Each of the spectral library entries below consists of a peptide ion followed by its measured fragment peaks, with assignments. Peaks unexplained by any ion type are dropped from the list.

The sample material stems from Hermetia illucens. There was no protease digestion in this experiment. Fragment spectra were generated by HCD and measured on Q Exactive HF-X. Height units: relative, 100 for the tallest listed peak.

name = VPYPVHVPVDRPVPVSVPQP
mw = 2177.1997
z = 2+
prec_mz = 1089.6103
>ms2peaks
169.133=9 = a2
197.129=16 = b2
226.119=59 = y2-H2O
237.135=8 = int VH
261.125=8 = int PY
334.187=12 = int PVH
341.183=42 = y3
360.193=10 = b3
433.257=16 = int PVHV
457.241=8 = b4
556.313=8 = b5
594.302=7 = int PYPVH
665.380=9 = a6
693.372=30 = b6
764.449=14 = a7
792.442=34 = b7
869.987=9 = b16(2+)
910.019=9 = y17(2+)
910.517=12 = b17-H2O(2+)
919.524=15 = y9
1032.075=13 = b19(2+)
1075.629=16 = y10
1080.613=6 = precursor-H2O(2+)
1081.091=6 = precursor-NH3(2+)
1271.717=10 = y12-H2O
1386.777=100 = y13
1485.842=20 = y14
1622.911=14 = y15
1819.030=9 = y17
1838.052=21 = b17
Estimated probability: 99%

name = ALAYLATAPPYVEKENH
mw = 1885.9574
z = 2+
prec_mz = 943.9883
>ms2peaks
136.076=14 = Imm-Y
156.077=7 = y1
185.129=16 = b2
235.108=6 = int AY
256.166=35 = b3
348.192=18 = int LAY
391.235=13 = a4
419.230=25 = b4
457.246=7 = int PPYV
504.319=7 = a5
527.257=10 = y4
532.315=10 = b5
556.773=10 = y9(2+)
586.287=7 = int PPYVE
603.350=6 = b6
656.298=8 = y5
686.389=10 = b7-H2O
714.385=14 = int PPYVEK
1015.488=11 = y8
1094.530=6 = y9-H2O
1095.516=16 = y9-NH3
1112.539=100 = y9
1183.575=13 = y10
1284.626=15 = y11
1355.663=16 = y12
1468.752=6 = y13
Estimated probability: 99%

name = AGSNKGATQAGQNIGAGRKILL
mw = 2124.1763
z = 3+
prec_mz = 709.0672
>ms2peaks
171.113=8 = int IG
245.186=8 = y2
399.199=10 = b9-H2O(2+)
408.204=8 = b9(2+)
414.277=9 = y8(2+)
584.771=9 = b13-NH3(2+)
586.289=13 = b7
593.286=15 = b13(2+)
687.344=9 = b8
699.492=9 = y6
703.398=16 = precursor-NH3(3+)
770.518=9 = y7
815.405=16 = b9
827.547=100 = y8
834.485=27 = y17(2+)
884.460=9 = b19(2+)
886.430=11 = b10
940.624=21 = y9
943.463=12 = b11
1054.683=21 = y10
1071.519=9 = b12
1185.557=8 = b13
1239.748=8 = y12
Estimated probability: 99%